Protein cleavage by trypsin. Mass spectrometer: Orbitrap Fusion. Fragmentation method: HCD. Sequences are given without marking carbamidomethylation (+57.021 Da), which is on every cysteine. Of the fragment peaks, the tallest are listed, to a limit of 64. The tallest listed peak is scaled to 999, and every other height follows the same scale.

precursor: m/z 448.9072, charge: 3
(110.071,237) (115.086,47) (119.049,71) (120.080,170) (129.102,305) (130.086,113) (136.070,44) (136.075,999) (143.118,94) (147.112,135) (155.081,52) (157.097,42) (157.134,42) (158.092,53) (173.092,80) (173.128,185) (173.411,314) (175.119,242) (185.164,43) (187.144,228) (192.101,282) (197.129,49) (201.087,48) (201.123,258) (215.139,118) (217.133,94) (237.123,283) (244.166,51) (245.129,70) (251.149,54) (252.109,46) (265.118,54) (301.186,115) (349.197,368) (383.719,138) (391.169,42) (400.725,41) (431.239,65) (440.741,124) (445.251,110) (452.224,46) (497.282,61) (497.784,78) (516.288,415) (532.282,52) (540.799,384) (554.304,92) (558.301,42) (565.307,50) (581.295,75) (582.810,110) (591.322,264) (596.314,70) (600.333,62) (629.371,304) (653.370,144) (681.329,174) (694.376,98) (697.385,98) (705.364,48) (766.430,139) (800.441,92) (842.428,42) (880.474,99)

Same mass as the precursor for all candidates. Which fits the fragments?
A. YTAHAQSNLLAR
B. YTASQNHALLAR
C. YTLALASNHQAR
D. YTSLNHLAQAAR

D
Number of matched b and y ions: 4 for A, 4 for B, 4 for C and 12 for D.

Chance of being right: 0.99
Matched peaks:
110.071 → imm(H)
136.075 → imm(Y)
158.092 → y1-NH3
175.119 → y1
237.123 → a2
251.149 → int(HL)
252.109 → int(NH)
265.118 → b2
383.719 → y7++
440.741 → y8++
445.251 → y4
452.224 → int(SLNH)
497.282 → y9++
516.288 → y5
532.282 → y10-NH3++
540.799 → y10++
582.810 → y11-NH3++
591.322 → y11++
629.371 → y6
766.430 → y7
880.474 → y8
Further peaks fit a co-eluting peptide: LSPDAIPGK/2 at m/z 449.26, with y1 147.112, b2 201.123, y3 301.186, y6 600.333, b7 694.376, y7 697.385